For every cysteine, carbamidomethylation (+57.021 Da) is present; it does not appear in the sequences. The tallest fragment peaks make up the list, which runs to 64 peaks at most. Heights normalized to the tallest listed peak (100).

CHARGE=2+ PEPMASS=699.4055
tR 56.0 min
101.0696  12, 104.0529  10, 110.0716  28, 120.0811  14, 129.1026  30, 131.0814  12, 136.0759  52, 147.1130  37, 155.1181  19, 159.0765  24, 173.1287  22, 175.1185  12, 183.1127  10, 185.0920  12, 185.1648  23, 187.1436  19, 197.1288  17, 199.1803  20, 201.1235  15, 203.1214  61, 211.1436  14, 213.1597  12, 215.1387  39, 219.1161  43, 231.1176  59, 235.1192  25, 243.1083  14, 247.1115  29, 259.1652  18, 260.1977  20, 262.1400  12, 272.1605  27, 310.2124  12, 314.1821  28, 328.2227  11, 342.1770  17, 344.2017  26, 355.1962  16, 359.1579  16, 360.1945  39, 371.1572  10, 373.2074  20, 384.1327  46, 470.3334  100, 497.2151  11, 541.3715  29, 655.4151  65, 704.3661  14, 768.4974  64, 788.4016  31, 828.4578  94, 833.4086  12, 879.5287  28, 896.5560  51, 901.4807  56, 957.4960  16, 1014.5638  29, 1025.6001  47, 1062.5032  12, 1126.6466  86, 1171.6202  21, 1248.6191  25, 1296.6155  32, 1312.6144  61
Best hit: SAITEQINAPLLK
How sure: 99%
Mods: none
Elemental formula: C62H108N16O20
Precursor error: +2.8 ppm
Explained intensity: 36%
Bond coverage: 10 of 12
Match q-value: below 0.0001
Source protein: Uncharacterized protein (SMACR_04869, A0A8S9A0G9)
Species: Sordaria macrospora
Observed mass: 1396.796 Da
Peak identities: 101.0696 = Imm-Q; 129.1026 = y1-18; 131.0814 = a2; 147.1130 = y1; 159.0765 = b2; 260.1977 = y2; 272.1605 = b3; 355.1962 = b4-18; 359.1579 = internal TEQ; 373.2074 = b4; 470.3334 = y4; 541.3715 = y5; 655.4151 = y6; 768.4974 = y7; 879.5287 = y8-17; 896.5560 = y8; 1025.6001 = y9; 1126.6466 = y10

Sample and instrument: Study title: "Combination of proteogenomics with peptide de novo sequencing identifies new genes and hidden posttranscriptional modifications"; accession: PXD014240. The sample was prepared from Sordaria macrospora. The sample: strain: R19027 (wild type); genotype: wild type; genome: PRJNA391581; material: mycelium; time: 7 days; medium: BMM liquid medium; method: trypsin digestion, pH 8. The digest was prepared with trypsin.